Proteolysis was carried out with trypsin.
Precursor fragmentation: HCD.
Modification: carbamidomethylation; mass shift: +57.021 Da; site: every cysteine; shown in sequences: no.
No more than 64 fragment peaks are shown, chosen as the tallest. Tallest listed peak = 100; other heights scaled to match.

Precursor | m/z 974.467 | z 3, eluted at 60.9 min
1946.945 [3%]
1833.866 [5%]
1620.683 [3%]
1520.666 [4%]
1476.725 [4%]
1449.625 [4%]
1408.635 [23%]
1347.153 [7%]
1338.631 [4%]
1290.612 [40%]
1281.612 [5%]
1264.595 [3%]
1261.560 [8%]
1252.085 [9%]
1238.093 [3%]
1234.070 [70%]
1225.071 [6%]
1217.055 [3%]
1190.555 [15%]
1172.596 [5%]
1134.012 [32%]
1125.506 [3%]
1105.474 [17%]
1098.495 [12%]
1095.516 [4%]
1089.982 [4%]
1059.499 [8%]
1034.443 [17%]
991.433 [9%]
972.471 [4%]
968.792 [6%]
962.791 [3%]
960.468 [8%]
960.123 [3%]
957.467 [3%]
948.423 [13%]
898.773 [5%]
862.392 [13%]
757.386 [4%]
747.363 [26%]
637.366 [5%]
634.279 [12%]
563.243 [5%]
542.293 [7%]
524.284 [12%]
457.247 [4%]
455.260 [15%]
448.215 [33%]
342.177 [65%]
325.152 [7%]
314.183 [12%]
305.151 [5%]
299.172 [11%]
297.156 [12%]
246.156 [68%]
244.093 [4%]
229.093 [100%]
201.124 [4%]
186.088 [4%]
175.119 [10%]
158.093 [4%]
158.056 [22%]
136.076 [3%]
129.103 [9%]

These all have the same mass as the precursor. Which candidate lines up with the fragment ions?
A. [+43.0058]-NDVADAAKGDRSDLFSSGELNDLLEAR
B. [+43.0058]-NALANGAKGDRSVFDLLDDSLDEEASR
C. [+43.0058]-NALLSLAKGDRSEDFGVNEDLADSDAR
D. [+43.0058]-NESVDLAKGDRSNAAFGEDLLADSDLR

Selected: C, [+43.0058]-NALLSLAKGDRSEDFGVNEDLADSDAR.

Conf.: 0.99
Explained peaks:
m/z 175.119: y1
m/z 246.156: y2
m/z 448.215: y4
m/z 563.243: y5
m/z 634.279: y6
m/z 747.363: y7
m/z 862.392: y8
m/z 991.433: y9
m/z 1105.474: y10
m/z 1261.560: y12
m/z 1408.635: y13
m/z 948.423: y17^2+
m/z 1034.443: y19^2+
m/z 1098.495: y20^2+
m/z 1134.012: y21^2+
m/z 1190.555: y22^2+
m/z 1234.070: y23^2+
m/z 1290.612: y24^2+
m/z 1347.153: y25^2+
m/z 158.056: b1
m/z 229.093: b2
m/z 342.177: b3
m/z 455.260: b4
m/z 542.293: b5
m/z 757.386: b14^2+
m/z 1338.631: b25^2+
m/z 158.093: y1-NH3
m/z 1089.982: y20-NH3^2+
m/z 1125.506: y21-NH3^2+
m/z 1225.071: y23-H2O^2+
m/z 1281.612: y24-H2O^2+
m/z 325.152: b3-NH3
m/z 524.284: b5-H2O
m/z 637.366: b6-H2O
m/z 957.467: b18-NH3^2+
m/z 314.183: a3
m/z 968.792: precursor-NH3^3+
m/z 201.124: internal LS
m/z 244.093: internal NE